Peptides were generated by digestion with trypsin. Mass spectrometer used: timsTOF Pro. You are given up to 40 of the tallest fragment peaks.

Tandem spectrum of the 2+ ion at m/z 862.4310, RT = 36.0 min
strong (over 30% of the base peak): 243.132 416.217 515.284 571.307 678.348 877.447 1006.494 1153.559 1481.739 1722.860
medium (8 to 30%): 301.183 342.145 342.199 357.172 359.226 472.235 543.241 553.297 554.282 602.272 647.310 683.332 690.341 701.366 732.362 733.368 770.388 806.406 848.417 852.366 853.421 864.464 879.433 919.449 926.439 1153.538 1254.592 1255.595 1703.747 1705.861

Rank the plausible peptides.
#1 LEVQTFEAQYVN[+0.9840]GPK - 98%

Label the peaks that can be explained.
  1006.49 y9
  416.22 y4
  571.31 b5
  877.45 y8
  515.28 y5
  243.13 b2
  1153.56 y10
  1481.74 y13
  678.35 y6
  301.18 y3
  1255.60 y11 13C
  806.41 y7
  342.20 b3
  1254.59 y11
  683.33 y12-NH3++
  553.30 b5-H2O
  732.36 y13-H2O++
  554.28 b5-NH3
  853.42 precursor-H2O++

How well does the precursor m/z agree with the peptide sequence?
Calc. m/z 862.4305, error +0.6 ppm.

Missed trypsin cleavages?
It has none.